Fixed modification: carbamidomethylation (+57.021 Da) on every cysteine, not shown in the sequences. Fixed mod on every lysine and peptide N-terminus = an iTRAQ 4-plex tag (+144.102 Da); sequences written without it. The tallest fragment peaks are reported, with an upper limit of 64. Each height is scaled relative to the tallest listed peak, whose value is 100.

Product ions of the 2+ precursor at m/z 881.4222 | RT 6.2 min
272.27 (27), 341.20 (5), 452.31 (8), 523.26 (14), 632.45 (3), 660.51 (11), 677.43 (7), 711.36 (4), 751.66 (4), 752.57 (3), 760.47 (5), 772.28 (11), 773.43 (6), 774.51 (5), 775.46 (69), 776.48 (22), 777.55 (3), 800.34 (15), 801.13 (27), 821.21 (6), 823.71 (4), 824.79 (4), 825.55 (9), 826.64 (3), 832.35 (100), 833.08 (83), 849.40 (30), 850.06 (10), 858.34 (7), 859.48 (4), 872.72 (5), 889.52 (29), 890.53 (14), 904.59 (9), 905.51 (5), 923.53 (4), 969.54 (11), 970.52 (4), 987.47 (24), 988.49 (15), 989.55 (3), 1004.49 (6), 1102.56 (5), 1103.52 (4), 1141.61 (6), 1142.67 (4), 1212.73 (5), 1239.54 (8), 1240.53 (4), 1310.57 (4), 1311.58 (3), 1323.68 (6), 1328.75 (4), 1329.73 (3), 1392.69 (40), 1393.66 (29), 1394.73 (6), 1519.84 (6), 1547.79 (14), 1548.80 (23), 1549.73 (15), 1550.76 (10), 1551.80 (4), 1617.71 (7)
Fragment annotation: 272.27: y2 +PR, 711.36: y4 +KS[Phospho], 858.34: y5 +M[Oxidation], 987.47: y6 +E, 1102.56: y7 +D, 1239.54: y8 +H, 1310.57: y9 +A, 452.31: b3 +HGL, 523.26: b4 +A, 660.51: b5 +H, 775.46: b6 +D, 904.59: b7 +E, 1323.68: b9 +M[Oxidation]K, 341.20: y3-H3PO4, 760.47: y5-H3PO4, 889.52: y6-H3PO4, 969.54: y6-H2O, 1004.49: y7-H3PO4, 1141.61: y8-H3PO4, 1212.73: y9-H3PO4, 1392.69: b10-H3PO4, 632.45: a5, 832.35: parent-H3PO4²⁺, 872.72: parent-H2O²⁺, 776.48: b6 M+1, 859.48: y5 M+1, 890.53: y6-H3PO4 M+1, 905.51: b7 M+1, 988.49: y6 M+1, 1103.52: y7 M+1, 1142.67: y8-H3PO4 M+1, 1240.53: y8 M+1, 1311.58: y9 M+1, 1393.66: b10-H3PO4 M+1
Peptide call: HGLAHDEM[Oxidation]KS[Phospho]PR [99%]
Modified residues: oxidation on M8 and phosphorylation on S10 | Monoisotopic mass: 1760.8273 Da | Precursor error: +1.5 ppm | Share of listed intensity explained: 61% | Bonds covered: 8 of 11 | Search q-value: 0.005 | Protein's organism: Homo sapiens

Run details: The origin of the sample is Homo sapiens. Sample details: strain: HCT116; material: cells; extract: IMAC phosphopeptide enrichment; itraq mix: metastatic clone (116, 117) and non-metastatic parent clone (114, 115). Peptides were produced with trypsin as the protease. MS instrument: LTQ Orbitrap Velos. MS2 resolution: low (0.5 m/z tolerance).